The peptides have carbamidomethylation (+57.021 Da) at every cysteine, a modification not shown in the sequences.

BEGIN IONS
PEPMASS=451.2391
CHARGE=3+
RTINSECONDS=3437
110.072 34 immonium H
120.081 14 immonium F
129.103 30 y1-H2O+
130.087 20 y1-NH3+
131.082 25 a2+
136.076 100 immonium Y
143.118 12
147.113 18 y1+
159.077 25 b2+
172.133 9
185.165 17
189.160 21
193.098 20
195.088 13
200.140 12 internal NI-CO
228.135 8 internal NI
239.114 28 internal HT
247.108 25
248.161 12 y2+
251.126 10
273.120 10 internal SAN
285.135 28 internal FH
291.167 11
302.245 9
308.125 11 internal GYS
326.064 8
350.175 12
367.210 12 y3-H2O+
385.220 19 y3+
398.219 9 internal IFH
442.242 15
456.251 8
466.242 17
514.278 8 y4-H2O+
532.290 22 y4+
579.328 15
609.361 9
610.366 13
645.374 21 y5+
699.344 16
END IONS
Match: TGYSANIIFHTK, near certain
Modified residues: none; Calculated monoisotopic mass: 1350.6932 Da; Share of listed intensity explained: 64%; Cleavages seen: 6 of 11; From protein: Oxysterol-binding protein-related protein 9 (OSBPL9, Q96SU4); Location: 584-595; Species: Homo sapiens; Measured neutral mass: 1350.695 Da; Order not shown by the fragments: T1-G2, Y3-I7

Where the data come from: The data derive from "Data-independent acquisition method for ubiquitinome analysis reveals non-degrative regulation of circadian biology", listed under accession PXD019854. Origin (species): Homo sapiens. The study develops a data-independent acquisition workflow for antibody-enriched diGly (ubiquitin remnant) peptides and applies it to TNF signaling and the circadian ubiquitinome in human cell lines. Sample conditions: strain: U2OS; material: cells; treatment: MG132 (proteasome inhibitor); dose: 10 µM; time: 4 h; medium: DMEM with 10% fetal bovine serum; extract: diGly (K-ε-GG) antibody enrichment; fraction: pool P2. enzyme=trypsin. The measurements used Q Exactive as the mass spectrometer and HCD for fragmentation.